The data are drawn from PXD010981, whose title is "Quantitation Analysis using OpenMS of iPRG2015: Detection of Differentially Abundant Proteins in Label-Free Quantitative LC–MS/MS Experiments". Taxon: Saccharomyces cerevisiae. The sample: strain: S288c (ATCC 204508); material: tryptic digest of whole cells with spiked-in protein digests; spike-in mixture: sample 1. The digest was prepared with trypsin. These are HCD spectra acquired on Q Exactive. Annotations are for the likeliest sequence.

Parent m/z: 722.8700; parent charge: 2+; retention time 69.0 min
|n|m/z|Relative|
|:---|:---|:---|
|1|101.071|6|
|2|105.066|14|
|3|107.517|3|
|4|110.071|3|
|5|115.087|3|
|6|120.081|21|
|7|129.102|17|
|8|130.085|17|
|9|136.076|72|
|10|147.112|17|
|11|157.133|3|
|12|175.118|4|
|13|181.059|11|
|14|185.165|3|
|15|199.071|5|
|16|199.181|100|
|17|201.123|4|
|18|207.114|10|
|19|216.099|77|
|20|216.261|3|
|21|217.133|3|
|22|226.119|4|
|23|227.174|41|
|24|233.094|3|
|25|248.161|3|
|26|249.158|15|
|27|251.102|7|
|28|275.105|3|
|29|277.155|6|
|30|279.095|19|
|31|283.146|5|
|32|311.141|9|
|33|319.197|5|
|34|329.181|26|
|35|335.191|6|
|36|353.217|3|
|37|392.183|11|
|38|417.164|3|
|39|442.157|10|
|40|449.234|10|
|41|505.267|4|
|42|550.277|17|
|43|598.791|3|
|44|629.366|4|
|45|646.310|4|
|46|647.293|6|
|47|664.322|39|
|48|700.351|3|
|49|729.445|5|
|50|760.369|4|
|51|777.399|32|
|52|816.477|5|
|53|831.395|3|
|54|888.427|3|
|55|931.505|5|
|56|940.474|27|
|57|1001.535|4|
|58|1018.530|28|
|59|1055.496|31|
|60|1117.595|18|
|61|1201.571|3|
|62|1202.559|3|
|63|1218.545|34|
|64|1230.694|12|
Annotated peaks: 147.112: y(1), 248.161: y(2), 335.191: y(3), 449.234: y(4), 550.277: y(5), 664.322: y(6), 777.399: y(7), 940.474: y(8), 1055.496: y(9), 1218.545: y(10), 227.174: b(2), 505.267: b(4), 129.102: y(1)-H2O, 130.085: y(1)-NH3, 646.310: y(6)-H2O, 647.293: y(6)-NH3, 760.369: y(7)-NH3, 199.181: a(2), 216.099: internal NT, 249.158: internal LY-CO, 251.102: internal YD-CO, 277.155: internal LY, 279.095: internal YD, 329.181: internal LNT, 392.183: internal LYD, 442.157: internal YDY, 136.076: imm(Y)
Call: LLYDYLNTNSTK 99%
Molecular formula: C65H101N15O22 | Theoretical neutral mass: 1443.7246 Da | Mass error: +0.6 ppm | Cleavages seen: 10 of 11 | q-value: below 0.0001 | Precursor neutral mass: 1443.725 Da | Residues whose order the peaks leave open: none